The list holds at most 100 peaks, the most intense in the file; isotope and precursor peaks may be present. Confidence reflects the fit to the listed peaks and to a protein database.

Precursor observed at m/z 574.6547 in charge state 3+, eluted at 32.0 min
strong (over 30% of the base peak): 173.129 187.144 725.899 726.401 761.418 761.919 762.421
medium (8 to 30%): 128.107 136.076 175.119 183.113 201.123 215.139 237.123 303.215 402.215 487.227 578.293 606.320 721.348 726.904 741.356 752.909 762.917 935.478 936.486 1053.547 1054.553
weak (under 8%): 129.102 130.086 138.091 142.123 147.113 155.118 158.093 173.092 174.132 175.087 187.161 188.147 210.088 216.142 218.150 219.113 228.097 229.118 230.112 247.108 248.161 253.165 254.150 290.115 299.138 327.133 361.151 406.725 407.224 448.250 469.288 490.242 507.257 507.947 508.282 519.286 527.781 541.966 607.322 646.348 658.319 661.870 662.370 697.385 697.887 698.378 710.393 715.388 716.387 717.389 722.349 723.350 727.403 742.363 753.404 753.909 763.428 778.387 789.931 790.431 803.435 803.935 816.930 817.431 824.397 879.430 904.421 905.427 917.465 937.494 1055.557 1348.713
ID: VTAGALRPSGPPKWER, probability 0.99
Molecular formula: C77H124N24O21
Mass error: +2.9 ppm
Intensity explained: 56%
Order taken from the database: V1-T2, L6-R7, P8-G10, P12-K13, W14-E15
Matched peaks:
| m/z | ion |
|---|---|
| 158.093 | y1-NH3 |
| 173.092 | TA internal |
| 173.129 | a2 |
| 174.132 | a2 13C |
| 175.119 | y1 |
| 183.113 | b2-H2O |
| 201.123 | b2 |
| 230.112 | TAG internal |
| 254.150 | b3-H2O |
| 406.725 | y6 2+ |
| 407.224 | y6 2+ 13C |
| 490.242 | y3 |
| 507.947 | y14 3+ |
| 508.282 | y14 3+ 13C |
| 661.870 | y11 2+ |
| 662.370 | y11 2+ 13C |
| 697.385 | y12 2+ |
| 697.887 | y12 2+ 13C |
| 715.388 | y5 |
| 716.387 | y5 13C |
| 717.389 | y13-NH3 2+ |
| 725.899 | y13 2+ |
| 726.401 | y13 2+ 13C |
| 726.904 | y13 2+ 13C2 |
| 727.403 | y13 2+ 13C3 |
| 752.909 | y14-NH3 2+ |
| 753.404 | y14-NH3 2+ 13C |
| 753.909 | y14-NH3 2+ 13C2 |
| 761.418 | y14 2+ |
| 761.919 | y14 2+ 13C |
| 762.421 | y14 2+ 13C2 |
| 762.917 | y14 2+ 13C3 |
| 803.435 | y15-NH3 2+ |
| 803.935 | y15-NH3 2+ 13C |
| 1053.547 | y9 |
| 1054.553 | y9 13C |
| 1055.557 | y9 13C2 |

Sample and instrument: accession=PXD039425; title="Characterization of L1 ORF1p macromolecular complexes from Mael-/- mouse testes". Species sampled: Mus musculus. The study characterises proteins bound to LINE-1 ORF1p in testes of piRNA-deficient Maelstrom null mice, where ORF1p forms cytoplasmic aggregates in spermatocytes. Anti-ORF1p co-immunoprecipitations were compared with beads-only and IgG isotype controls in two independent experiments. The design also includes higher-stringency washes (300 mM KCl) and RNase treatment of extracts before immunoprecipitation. Protease for the digest: trypsin. Instrument and fragmentation method: Q Exactive, HCD.